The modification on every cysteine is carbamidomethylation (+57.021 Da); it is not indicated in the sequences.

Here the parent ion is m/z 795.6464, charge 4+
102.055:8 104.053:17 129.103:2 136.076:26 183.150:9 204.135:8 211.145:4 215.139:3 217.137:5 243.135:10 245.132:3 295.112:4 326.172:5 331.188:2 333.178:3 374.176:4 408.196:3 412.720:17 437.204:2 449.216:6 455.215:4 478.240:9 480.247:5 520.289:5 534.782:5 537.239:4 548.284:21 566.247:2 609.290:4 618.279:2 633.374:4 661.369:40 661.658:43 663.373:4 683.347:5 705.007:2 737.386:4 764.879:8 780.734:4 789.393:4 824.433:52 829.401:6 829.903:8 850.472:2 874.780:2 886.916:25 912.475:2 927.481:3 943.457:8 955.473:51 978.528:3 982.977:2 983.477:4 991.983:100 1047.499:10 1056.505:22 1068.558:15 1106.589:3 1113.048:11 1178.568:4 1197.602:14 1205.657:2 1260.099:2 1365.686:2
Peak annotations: 204.135 is y2 +GK; 333.178 is y3 +E; 480.247 is y4 +F; 609.290 is y5 +E; 737.386 is y6 +K; 850.472 is y7 +L; 978.528 is y8 +Q; 1106.589 is y9 +Q; 1205.657 is y10 +V; 1365.686 is y11 +C; 683.347 is y11^2; 764.879 is y12^2 +Y; 829.401 is y13^2 +E; 886.916 is y14^2 +D; 943.457 is y15^2 +I; 991.983 is y16^2 +P; 661.658 is y16^3; 1056.505 is y17^2 +E; 1113.048 is y18^2 +I; 129.103 is y1-H2O; 982.977 is y16-H2O^2; 983.477 is y16-NH3^2; 1047.499 is y17-H2O^2; 183.150 is int(PI-CO); 211.145 is int(PI); 215.139 is int(TI); 243.135 is int(LE); 326.172 is int(PID); 455.215 is int(EPID); 618.279 is int(PIDEY); 102.055 is imm(E); 136.076 is imm(Y); 829.903 is y13^2 M+1
Call: [+42.0106]-HGLEVIYTIEPIDEYCVQQLKEFEGK
How sure: 99%
Competing matches: none in contention
Modified residues: acetylation on the N-terminus
Calculated monoisotopic mass: 3178.5533 Da
Share of listed intensity explained: 53%
Backbone bonds with an ion: 17 of 25
Source protein: Putative heat shock protein HSP 90-alpha A4 (HSP90AA4P, Q58FG1)
Location: 222-247

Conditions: The origin of the sample is Homo sapiens. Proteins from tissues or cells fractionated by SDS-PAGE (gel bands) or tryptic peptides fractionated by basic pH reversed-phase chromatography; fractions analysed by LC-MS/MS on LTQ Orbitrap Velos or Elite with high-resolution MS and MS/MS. Experimental condition: clinical group: histologically normal; time: fetal; material: ovary; extract: basic reversed-phase peptide fractionation; method: basic reversed-phase fractionation, LTQ Orbitrap Velos; fraction: 20. Proteins were cut into peptides with trypsin. Peptide fragmentation: HCD.